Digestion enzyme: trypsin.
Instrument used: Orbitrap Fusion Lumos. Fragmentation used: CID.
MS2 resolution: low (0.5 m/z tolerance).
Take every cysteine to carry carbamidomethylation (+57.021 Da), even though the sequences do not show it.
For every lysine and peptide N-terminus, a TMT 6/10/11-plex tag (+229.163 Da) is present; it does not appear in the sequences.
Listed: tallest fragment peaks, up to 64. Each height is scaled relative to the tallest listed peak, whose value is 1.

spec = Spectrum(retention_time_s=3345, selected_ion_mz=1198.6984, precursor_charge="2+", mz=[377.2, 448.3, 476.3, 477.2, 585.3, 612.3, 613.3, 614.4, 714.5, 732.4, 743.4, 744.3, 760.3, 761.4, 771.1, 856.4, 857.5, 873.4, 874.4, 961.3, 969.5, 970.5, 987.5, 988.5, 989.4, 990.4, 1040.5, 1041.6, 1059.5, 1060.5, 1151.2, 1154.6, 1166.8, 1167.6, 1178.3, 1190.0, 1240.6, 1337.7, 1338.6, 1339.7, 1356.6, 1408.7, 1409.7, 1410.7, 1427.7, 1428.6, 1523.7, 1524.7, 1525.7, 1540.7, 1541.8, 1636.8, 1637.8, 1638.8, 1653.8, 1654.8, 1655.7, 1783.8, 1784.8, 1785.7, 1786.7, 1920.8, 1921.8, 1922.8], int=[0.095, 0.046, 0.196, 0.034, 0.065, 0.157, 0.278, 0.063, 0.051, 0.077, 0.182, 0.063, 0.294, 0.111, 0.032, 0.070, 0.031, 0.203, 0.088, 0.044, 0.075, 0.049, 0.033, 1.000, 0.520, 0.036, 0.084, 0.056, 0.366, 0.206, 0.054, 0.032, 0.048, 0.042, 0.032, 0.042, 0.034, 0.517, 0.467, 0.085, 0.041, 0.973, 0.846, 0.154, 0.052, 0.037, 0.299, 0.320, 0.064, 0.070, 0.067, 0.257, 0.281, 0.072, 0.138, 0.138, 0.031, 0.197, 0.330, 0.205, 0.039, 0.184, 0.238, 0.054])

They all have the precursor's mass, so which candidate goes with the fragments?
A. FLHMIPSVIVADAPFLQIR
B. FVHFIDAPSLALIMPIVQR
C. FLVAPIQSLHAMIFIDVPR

FVHFIDAPSLALIMPIVQR, labeled B.

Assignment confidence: confident, 99%
Explained peaks: [(612.3, "y5"), (743.4, "y6 +M"), (856.4, "y7 +I"), (969.5, "y8 +L"), (1040.5, "y9 +A"), (1240.6, "y11 +SL"), (1337.7, "y12 +P"), (1408.7, "y13 +A"), (1523.7, "y14 +D"), (1636.8, "y15 +I"), (1783.8, "y16 +F"), (1920.8, "y17 +H"), (377.2, "b1 +F"), (476.3, "b2 +V"), (613.3, "b3 +H"), (760.3, "b4 +F"), (873.4, "b5 +I"), (988.5, "b6 +D"), (1059.5, "b7 +A"), (1356.6, "b10 +PSL"), (1427.7, "b11 +A"), (714.5, "b11++"), (1540.7, "b12 +L"), (1653.8, "b13 +I"), (1784.8, "b14 +M"), (448.3, "a2"), (585.3, "a3"), (732.4, "a4"), (477.2, "b2 isotope"), (614.4, "b3 isotope"), (744.3, "y6 isotope"), (761.4, "b4 isotope"), (857.5, "y7 isotope"), (874.4, "b5 isotope"), (989.4, "b6 isotope"), (1060.5, "b7 isotope"), (1338.6, "y12 isotope"), (1409.7, "y13 isotope"), (1428.6, "b11 isotope"), (1524.7, "y14 isotope"), (1541.8, "b12 isotope"), (1637.8, "y15 isotope"), (1654.8, "b13 isotope"), (1785.7, "b14 isotope"), (1921.8, "y17 isotope")]